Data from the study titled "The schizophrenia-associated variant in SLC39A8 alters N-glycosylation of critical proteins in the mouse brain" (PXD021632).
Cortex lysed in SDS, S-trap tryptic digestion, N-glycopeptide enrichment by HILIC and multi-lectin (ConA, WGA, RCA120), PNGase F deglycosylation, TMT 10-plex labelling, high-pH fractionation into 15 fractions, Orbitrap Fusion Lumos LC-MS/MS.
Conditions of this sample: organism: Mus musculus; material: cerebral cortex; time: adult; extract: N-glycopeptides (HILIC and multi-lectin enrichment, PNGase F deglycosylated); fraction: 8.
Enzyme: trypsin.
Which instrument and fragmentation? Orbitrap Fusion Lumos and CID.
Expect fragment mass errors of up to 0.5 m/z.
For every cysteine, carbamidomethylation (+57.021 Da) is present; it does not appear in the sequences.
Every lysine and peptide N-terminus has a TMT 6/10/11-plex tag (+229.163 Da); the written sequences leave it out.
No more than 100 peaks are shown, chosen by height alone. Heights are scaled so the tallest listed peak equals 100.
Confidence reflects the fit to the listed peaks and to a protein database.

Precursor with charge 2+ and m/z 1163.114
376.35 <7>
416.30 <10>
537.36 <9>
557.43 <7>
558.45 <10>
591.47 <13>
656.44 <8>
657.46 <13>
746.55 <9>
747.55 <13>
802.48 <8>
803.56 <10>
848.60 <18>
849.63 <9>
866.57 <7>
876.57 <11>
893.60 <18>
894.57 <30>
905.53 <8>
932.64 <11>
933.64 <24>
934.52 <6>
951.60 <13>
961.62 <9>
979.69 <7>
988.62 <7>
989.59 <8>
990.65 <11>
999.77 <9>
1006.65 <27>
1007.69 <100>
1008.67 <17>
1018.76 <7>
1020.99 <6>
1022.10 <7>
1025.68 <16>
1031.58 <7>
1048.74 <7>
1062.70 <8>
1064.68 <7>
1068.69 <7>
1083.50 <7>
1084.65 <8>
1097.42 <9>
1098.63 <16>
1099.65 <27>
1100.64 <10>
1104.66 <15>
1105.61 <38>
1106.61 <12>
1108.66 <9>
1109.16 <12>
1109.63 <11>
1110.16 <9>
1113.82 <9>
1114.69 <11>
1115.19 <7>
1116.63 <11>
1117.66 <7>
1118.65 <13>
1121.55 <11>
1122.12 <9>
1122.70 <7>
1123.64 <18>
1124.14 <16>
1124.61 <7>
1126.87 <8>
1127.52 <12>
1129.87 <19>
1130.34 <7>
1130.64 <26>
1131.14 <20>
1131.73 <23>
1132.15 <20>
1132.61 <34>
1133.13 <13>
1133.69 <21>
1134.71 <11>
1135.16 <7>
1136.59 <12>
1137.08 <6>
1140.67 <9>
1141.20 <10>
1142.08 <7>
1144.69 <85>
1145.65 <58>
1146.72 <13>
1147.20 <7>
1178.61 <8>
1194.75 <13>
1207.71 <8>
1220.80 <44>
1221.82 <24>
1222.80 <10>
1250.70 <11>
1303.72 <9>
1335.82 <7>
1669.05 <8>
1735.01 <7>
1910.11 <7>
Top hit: AN[Deamidated]IQFGEN[Deamidated]GTTISAVTNK, probability 65%
What each peak is:
| m/z | ion |
|---|---|
| 376.35 | y1+ |
| 416.30 | b2+ |
| 591.47 | y3+ |
| 657.46 | b4+ |
| 848.60 | y6+ |
| 849.63 | y6+ isotope |
| 961.62 | y7+ |
| 990.65 | b7+ |
| 1062.70 | y8+ |
| 1105.61 | b8+ |
| 1106.61 | b8+ isotope |
| 1144.69 | b9-H2O+ |
| 1145.65 | b9-H2O+ isotope |
| 1220.80 | y10+ |
| 1221.82 | y10+ isotope |
| 1335.82 | y11+ |
| 1669.05 | y14+ |
| 1735.01 | b15+ |
| 1910.11 | y16+ |